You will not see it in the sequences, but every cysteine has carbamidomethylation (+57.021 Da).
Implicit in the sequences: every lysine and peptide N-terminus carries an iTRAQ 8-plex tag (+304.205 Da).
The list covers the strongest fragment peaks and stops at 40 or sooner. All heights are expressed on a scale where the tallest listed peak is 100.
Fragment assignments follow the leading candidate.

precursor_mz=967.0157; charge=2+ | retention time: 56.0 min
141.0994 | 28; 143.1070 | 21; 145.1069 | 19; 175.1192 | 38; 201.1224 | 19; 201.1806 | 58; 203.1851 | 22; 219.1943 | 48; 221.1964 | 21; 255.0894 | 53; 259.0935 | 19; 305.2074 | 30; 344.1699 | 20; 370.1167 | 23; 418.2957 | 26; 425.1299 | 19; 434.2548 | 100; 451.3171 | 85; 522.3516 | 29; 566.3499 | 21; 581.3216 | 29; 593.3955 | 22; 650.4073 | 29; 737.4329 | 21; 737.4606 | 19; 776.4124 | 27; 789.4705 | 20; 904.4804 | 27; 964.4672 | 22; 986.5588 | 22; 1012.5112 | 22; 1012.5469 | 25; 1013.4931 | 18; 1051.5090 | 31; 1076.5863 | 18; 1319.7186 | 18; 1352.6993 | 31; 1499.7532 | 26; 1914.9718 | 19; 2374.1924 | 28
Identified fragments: y1 +R at 175.1192; y6 at 776.4124; y7 +Q at 904.4804; y11 at 1352.6993; y12 +F at 1499.7532; b1 +E at 434.2548; b2 +F at 581.3216; y2-NH3 at 344.1699
Top hit: EFTSLFQSLQSWR, probability 90%
Modifications: only the fixed ones | Elemental formula: C82[13C]7H133N22[15N]O25 | Explained intensity: 25% | Order not fixed by the main ion series: T3-F6, S8-W12

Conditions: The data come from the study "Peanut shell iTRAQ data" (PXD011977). The sample originates from Arachis hypogaea. The sample: run type: fraction series; material: shell; extract: high-pH reversed-phase peptide fraction; itraq channels: mixed treatment conditions. Digestion of the proteins employed trypsin. The mass spectrometer used for acquisition was TripleTOF 5600.